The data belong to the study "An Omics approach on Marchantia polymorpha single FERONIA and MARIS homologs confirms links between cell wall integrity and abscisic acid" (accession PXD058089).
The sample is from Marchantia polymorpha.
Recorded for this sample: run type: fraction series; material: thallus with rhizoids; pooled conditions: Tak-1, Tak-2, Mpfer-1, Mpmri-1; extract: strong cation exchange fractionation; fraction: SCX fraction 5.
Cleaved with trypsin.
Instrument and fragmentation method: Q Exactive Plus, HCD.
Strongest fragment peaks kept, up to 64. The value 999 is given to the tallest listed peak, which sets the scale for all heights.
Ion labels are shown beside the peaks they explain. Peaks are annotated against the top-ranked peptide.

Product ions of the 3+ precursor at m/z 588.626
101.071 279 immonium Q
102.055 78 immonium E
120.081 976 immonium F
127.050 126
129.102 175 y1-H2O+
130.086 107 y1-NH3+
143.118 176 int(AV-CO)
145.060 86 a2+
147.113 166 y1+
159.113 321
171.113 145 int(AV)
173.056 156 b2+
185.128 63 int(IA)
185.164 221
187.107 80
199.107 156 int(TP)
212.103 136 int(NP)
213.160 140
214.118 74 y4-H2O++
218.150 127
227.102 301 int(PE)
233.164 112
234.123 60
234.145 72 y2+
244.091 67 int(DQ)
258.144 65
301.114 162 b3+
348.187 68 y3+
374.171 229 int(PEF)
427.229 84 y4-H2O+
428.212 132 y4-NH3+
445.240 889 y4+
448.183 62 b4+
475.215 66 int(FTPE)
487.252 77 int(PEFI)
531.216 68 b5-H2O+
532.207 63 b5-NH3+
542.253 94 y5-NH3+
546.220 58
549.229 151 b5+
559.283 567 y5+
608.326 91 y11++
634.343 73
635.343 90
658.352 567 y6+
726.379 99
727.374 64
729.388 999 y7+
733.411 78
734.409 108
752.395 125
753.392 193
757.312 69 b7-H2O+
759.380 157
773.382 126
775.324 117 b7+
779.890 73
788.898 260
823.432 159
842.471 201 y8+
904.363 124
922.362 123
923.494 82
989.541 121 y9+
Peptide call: GDQFTPEFIAVNPNSK
Conf.: 99%
Theoretical neutral mass: 1762.8526 Da
Explained intensity: 71%
Bond coverage: 13 of 15
Neutral mass: 1762.856 Da
Order not fixed by the main ion series: G1-D2, P6-E7